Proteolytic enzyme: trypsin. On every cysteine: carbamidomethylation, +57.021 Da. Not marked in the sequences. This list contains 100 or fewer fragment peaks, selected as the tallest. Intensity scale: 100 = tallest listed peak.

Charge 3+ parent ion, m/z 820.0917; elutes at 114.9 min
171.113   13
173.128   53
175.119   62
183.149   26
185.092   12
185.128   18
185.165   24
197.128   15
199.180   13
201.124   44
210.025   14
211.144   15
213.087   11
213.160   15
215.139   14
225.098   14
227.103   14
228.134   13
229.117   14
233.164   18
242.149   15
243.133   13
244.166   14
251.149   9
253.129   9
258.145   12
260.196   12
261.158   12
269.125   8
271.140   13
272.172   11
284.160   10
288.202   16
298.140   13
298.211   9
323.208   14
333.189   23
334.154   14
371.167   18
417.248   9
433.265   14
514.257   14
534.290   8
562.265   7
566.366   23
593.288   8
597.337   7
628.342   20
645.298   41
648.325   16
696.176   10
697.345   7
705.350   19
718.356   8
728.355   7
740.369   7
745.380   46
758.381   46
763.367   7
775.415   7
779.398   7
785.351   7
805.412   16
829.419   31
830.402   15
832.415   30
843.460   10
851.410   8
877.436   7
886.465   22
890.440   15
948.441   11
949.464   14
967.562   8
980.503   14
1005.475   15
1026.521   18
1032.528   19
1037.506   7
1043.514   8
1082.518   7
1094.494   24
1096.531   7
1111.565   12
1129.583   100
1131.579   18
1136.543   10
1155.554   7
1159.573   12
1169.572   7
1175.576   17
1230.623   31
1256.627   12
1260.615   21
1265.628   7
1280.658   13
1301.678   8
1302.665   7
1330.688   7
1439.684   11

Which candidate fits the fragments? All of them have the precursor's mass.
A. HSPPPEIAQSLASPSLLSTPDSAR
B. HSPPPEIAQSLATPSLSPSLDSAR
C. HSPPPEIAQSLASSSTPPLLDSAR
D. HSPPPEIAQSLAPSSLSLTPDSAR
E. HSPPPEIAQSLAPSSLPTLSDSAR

Choose B, HSPPPEIAQSLATPSLSPSLDSAR.

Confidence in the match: 99%
Fragment ions:
y1: 175.119
b2: 225.098
y3: 333.189
int PPPEI: 534.290
b6: 645.298
y6: 648.325
b14-NH3^2: 705.350
y7-NH3: 728.355
b7-H2O: 740.369
y7: 745.380
b7: 758.381
b16-NH3^2: 805.412
b8: 829.419
y8: 832.415
y10: 1032.528
y11-H2O: 1111.565
y11: 1129.583
y12: 1230.623
y13: 1301.678